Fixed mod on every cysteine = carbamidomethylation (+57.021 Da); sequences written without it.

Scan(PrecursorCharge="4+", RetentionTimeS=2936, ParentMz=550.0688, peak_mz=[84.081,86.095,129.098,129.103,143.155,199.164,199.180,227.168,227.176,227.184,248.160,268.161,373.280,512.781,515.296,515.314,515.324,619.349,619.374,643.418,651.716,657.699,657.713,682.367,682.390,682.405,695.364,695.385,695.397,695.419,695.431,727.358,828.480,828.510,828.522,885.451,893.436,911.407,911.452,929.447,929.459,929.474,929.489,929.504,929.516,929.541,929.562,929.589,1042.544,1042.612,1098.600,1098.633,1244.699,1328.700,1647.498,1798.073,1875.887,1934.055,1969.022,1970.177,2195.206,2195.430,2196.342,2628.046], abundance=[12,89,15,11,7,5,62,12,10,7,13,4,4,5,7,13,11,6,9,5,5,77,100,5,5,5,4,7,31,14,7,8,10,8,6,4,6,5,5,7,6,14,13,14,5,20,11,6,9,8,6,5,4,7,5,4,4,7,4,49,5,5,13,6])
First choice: LIDGAVRDLTTITGQKPAVTK
Match confidence: firm, 99%
PTMs: none
Calculated mass: 2196.2478 Da
Matched intensity: 43%
From protein: Large ribosomal subunit protein uL5 (rplE, A0ABN8UUK2)
Protein positions: 54-74
Observed mass: 2196.246 Da
Matched peaks:
- 86.095: immonium L/I
- 657.699: y19+++
- 199.180: a2
- 695.397: y20+++
- 929.541: y9
- 248.160: y2
- 515.314: y5
- 84.081: immonium K-NH3
- 129.103: y1-H2O
- 227.176: b2
- 828.480: y8
- 1042.612: y10
- 619.349: y18+++
- 643.418: y6
- 1244.699: y12

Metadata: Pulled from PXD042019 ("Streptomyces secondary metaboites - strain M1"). Material from Streptomyces globisporus was analysed. Mycelium sonicated in ammonium bicarbonate, TCA/acetone precipitation, reduction, alkylation, trypsin/Lys-C digestion; microflow C18 LC (90 min gradient) on TripleTOF 5600, positive ESI, data-dependent acquisition. Sample details: strain: M1 (rhizosphere isolate); material: mycelium (intracellular proteins); time: 3 days; extract: tryptic/Lys-C peptides of TCA-precipitated protein. Digestion: trypsin. The measurements were made on TripleTOF 5600.